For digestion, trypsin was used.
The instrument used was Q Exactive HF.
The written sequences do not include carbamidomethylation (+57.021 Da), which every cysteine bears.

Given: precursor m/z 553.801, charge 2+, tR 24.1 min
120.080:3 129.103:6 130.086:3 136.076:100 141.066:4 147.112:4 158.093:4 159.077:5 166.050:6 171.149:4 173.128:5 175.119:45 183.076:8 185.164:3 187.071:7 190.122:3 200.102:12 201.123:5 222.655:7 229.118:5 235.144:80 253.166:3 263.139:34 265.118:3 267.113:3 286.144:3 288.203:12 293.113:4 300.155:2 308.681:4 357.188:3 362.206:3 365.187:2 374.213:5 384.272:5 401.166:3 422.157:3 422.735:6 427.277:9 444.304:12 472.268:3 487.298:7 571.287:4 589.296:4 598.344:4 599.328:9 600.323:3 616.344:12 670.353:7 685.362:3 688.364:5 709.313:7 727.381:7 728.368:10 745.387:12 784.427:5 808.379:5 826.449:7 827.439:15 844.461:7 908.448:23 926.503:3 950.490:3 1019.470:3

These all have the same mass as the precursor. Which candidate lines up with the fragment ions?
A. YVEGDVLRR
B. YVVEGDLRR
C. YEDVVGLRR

B. Matched b and y ions stand at 6 for A, 9 for B and 4 for C.

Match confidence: 98%
Interpreted peaks: 175.119 y1, 444.304 y3, 308.681 y5++, 745.387 y6, 844.461 y7, 422.735 y7++, 472.268 y8++, 263.139 b2, 362.206 b3, 158.093 y1-NH3, 427.277 y3-NH3, 598.344 y5-H2O, 599.328 y5-NH3, 727.381 y6-H2O, 728.368 y6-NH3, 826.449 y7-H2O, 827.439 y7-NH3, 926.503 y8-NH3, 235.144 a2, 159.077 internal EG-CO, 187.071 internal EG, 201.123 internal VE-CO, 229.118 internal VE, 401.166 internal VEGD, 136.076 Imm-Y
Likely interfering peptide: AQYEEIAQR (2+), giving 200.102 b2, 374.213 y3, 487.298 y4, 616.344 y5, 908.448 y7